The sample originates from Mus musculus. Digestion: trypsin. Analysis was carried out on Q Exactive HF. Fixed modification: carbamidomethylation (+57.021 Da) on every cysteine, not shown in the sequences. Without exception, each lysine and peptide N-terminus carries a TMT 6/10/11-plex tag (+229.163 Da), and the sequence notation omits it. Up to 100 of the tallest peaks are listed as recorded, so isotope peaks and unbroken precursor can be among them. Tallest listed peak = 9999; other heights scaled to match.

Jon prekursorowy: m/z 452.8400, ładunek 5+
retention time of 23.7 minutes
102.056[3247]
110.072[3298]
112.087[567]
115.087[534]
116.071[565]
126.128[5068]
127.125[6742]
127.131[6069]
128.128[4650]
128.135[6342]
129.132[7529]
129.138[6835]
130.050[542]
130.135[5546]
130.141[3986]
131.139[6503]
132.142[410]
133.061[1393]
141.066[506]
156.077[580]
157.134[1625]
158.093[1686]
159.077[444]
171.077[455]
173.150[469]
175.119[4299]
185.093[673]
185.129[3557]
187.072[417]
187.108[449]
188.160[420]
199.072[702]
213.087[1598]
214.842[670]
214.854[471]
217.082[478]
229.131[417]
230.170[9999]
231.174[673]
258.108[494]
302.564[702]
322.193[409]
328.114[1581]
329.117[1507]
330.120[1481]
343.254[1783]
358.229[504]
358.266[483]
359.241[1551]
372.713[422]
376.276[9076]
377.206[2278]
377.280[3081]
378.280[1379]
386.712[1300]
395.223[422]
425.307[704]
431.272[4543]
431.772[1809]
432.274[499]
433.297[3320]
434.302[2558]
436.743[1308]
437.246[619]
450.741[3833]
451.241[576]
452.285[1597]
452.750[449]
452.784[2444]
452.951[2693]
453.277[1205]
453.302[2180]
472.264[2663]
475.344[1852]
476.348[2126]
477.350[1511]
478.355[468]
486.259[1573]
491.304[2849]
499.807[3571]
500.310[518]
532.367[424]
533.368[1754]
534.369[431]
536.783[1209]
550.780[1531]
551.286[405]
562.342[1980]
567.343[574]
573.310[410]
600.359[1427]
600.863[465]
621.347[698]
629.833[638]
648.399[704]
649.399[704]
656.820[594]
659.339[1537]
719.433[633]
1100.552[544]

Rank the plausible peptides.
QREEQAEPDGTEVADK
Assignment confidence: highly likely, 90%

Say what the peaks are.
E immonium (102.06), R-NH3 immonium (112.09), tag reporter (126.13), tag reporter (127.13), tag reporter (127.13), tag reporter (128.13), tag reporter (128.14), tag reporter (129.13), tag reporter (129.14), tag reporter (130.14), tag reporter (130.14), tag reporter (131.14), tag reporter iso1 (132.14), tag ion (230.17), tag ion iso1 (231.17), b3^2 (322.19), b1 (358.23), y1-H2O (358.27), y1 (376.28), y1 iso1 (377.28), y1 iso2 (378.28), b4^2 (386.71), b5^2 (450.74), b5^2 iso1 (451.24), b6^2 (486.26), y2 (491.30), b7^2 (550.78), b7^2 iso1 (551.29), y3 (562.34), b9^2 (656.82), b7 (1100.55)